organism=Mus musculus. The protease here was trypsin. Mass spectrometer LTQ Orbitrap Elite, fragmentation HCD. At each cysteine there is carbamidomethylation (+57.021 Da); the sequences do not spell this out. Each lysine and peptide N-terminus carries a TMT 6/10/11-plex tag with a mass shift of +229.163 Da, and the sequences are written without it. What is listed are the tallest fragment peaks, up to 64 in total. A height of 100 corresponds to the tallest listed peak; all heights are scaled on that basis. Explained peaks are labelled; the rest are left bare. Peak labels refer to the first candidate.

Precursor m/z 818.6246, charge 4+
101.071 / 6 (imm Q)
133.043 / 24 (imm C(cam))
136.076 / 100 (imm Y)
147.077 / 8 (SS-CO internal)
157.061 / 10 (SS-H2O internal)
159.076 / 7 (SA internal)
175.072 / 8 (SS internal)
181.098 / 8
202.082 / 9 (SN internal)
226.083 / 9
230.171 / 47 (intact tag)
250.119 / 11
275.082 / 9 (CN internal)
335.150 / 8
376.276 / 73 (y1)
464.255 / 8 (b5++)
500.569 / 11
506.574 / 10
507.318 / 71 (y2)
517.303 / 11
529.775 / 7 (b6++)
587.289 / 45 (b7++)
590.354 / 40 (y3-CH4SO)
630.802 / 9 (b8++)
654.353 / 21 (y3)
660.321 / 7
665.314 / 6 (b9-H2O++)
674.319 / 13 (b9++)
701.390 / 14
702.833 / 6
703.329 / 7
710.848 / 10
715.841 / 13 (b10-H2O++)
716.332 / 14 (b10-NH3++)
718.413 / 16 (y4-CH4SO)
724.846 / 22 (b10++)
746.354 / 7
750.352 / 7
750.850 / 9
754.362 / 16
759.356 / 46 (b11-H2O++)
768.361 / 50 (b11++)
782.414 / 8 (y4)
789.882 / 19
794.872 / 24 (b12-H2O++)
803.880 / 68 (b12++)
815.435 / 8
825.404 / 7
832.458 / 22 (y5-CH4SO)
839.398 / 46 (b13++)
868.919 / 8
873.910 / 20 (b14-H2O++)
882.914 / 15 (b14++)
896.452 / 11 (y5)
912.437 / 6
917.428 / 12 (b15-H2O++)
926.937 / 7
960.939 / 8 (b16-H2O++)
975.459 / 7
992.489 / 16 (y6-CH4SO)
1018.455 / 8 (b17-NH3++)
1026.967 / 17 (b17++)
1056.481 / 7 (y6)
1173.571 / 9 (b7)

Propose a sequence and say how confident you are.
FERQHMDSSTSAASSSNYCNQM[Oxidation]MK
Probability: 0.95

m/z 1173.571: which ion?
The peak at m/z 1173.571 comes from b7, that is, the first 7 residues (FERQHMD), charge 1+.

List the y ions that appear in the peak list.
y1, y2, y3, y4, y5 and y6.